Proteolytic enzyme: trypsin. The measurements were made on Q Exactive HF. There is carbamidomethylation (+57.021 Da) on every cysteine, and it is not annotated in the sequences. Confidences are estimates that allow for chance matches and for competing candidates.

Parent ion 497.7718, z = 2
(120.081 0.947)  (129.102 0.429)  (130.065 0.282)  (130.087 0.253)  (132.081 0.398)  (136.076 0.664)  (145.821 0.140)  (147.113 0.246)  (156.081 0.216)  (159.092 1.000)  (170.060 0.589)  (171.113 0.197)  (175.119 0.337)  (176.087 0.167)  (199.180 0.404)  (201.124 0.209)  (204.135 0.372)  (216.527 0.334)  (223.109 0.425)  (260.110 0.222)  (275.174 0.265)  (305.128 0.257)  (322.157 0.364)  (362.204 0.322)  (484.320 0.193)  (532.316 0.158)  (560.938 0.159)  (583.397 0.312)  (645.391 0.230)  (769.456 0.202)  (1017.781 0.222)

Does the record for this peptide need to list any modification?
None to report.

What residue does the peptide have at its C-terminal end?
Lysine, symbol K.

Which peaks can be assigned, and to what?
147.113 [y1], 204.135 [y2], 275.174 [y3], 362.204 [y4], 532.316 [y6], 645.391 [y7], 129.102 [y1-H2O], 130.087 [y1-NH3], 322.157 [a2], 136.076 [Imm-Y], 159.092 [Imm-W]

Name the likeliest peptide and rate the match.
1) WYIGLSAGK | 99%

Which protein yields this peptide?
NADH-quinone oxidoreductase subunit F (nuoF, B4EZC6, Proteus mirabilis), residues 241 to 249.

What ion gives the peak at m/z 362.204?
At m/z 362.204: y4, corresponding to the last 4 residues (SAGK), charge 1+.

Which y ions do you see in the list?
y1, y2, y3, y4, y6 and y7.

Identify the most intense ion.
m/z 159.092 is labelled Imm-W, which refers to the immonium ion of tryptophan.